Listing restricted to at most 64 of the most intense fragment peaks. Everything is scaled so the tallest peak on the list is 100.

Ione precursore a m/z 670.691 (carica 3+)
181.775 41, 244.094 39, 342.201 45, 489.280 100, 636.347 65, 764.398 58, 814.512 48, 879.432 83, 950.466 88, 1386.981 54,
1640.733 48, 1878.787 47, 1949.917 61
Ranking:
- ILIDLYDTLADQFINSR | probable
Molecular formula: C91H144N22O29 | Calculated monoisotopic mass: 2009.0470 Da | Share of listed intensity explained: 61% | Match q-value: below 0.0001 | Source protein: Proteasome activator BLM10 (BLM10, P43583) | Location: 619-635 | Measured neutral mass: 2009.051 Da | Stretches of unproven order: I1-L9, I14-R17
Marked peaks: 489.280 y4, 636.347 y5, 764.398 y6, 879.432 y7, 950.466 y8, 244.094 internal-DQ, 342.201 internal-LID

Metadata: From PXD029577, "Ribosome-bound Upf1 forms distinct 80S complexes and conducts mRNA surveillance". The origin of the sample is Saccharomyces cerevisiae. Conditions of this sample: method: Orbitrap Fusion Lumos, C-terminal FLAG tag dataset. Enzyme: trypsin.